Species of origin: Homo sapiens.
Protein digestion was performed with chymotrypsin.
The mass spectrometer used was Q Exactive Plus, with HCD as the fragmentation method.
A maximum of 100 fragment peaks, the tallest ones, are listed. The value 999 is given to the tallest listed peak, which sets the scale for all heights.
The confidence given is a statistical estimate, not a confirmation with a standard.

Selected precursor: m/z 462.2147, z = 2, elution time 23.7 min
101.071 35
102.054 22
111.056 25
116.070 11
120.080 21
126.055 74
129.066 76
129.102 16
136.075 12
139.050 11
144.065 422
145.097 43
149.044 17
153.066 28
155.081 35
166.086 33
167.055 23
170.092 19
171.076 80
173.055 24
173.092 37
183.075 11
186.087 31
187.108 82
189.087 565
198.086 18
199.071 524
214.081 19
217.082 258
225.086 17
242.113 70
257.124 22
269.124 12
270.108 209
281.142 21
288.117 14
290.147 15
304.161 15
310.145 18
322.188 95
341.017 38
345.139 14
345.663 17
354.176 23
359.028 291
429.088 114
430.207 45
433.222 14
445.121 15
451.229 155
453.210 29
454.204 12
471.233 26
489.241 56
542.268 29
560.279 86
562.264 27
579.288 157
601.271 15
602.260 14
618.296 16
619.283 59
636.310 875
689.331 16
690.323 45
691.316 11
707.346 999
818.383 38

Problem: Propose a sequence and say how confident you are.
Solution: DTAGQERF (firm)

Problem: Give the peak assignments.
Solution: 707.346 = y6, 636.310 = y5, 189.087 = a2, 199.071 = b2-H2O, 217.082 = b2, 270.108 = b3-H2O, 579.288 = y4, 451.229 = y3, 322.188 = y2, 129.066 = int AG, 619.283 = y5-NH3, 690.323 = y6-NH3, 145.097 = int TA-CO, 173.092 = int TA, 155.081 = int TA-H2O, 101.071 = imm. Q, 166.086 = y1, 186.087 = int GQ, 453.210 = parent-H2O 2+, 562.264 = y4-NH3, 471.233 = int GQER, 354.176 = y6 2+, 102.054 = imm. E, 257.124 = int AGQ, 120.080 = imm. F, 281.142 = y4-H2O 2+, 310.145 = y5-NH3 2+, 345.663 = y6-NH3 2+, 618.296 = y5-H2O, 689.331 = y6-H2O, 290.147 = y4 2+, 288.117 = b3, 345.139 = b4, 433.222 = y3-H2O

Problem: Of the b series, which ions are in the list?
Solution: b2, b3 and b4.

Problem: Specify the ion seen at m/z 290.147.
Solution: The signal at m/z 290.147 corresponds to y4 2+, namely the last 4 residues (QERF), charge 2+.